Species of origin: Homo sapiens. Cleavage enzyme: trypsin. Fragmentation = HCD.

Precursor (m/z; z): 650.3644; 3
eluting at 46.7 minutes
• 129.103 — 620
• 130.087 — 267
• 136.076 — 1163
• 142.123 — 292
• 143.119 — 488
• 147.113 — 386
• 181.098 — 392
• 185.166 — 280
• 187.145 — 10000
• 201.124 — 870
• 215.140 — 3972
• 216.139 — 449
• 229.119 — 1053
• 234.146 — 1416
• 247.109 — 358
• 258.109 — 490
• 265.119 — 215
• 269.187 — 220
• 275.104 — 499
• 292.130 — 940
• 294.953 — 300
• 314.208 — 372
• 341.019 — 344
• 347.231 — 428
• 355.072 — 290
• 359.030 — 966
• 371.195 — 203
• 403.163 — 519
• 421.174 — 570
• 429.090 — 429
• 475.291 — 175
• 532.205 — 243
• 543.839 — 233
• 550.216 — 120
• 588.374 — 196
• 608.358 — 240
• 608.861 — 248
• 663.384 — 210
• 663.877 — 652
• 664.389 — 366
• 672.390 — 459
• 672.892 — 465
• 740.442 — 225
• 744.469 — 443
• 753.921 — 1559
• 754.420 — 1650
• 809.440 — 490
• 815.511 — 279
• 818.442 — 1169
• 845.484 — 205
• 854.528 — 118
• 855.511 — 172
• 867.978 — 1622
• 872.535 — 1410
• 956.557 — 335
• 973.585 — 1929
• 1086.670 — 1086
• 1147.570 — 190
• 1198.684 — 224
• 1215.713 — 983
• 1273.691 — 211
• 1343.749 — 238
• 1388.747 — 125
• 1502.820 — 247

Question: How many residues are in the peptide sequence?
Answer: Number of residues: 17.

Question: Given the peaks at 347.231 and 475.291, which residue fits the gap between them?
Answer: The spacing of 128.060 matches glutamine (Q), whose residue mass is 128.059.

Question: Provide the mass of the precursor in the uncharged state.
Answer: In daltons, 1948.071, from (m/z − 1.00728) × 3.

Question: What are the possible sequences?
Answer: TLVEYQELTGARIQISK - 0.99

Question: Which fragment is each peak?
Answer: 129.103 = y1-H2O, 130.087 = y1-NH3, 136.076 = imm. Y, 147.113 = y1, 187.145 = a2, 201.124 = internal-IS, 215.140 = b2, 229.119 = internal-VE, 234.146 = y2, 258.109 = internal-QE, 292.130 = internal-YQ, 314.208 = b3, 347.231 = y3, 371.195 = internal-QEL, 403.163 = internal-EYQ-H2O, 421.174 = internal-EYQ, 475.291 = y4, 543.839 = y10²⁺, 550.216 = internal-EYQE, 588.374 = y5, 608.358 = y11²⁺, 608.861 = y11²⁺+i, 663.384 = y12-H2O²⁺, 663.877 = y12-NH3²⁺, 672.390 = y12²⁺, 672.892 = y12²⁺+i, 753.921 = y13²⁺, 754.420 = y13²⁺+i, 809.440 = y14-H2O²⁺, 815.511 = y7, 818.442 = y14²⁺, 854.528 = y8-H2O, 855.511 = y8-NH3, 867.978 = y15²⁺, 872.535 = y8, 956.557 = y9-NH3, 973.585 = y9, 1086.670 = y10, 1198.684 = y11-NH3, 1215.713 = y11